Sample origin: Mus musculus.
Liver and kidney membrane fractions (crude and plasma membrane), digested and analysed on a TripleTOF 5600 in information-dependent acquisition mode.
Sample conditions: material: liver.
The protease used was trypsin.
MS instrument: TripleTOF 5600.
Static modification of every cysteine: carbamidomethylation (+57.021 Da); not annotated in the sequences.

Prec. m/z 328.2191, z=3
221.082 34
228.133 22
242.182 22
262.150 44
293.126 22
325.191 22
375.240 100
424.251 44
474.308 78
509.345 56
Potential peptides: {"IKAPVVLSR": "confident"}
Mass error: +2.0 ppm | Backbone bonds with an ion: 4 of 8 | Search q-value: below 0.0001 | Observed mass: 981.635 Da | Order not fixed by the main ion series: I1-K2, A3-V5, S8-R9
Peak labels: 375.240 is y(3)+, 474.308 is y(4)+, 509.345 is b(5)+, 262.150 is y(2)+, 242.182 is b(2)+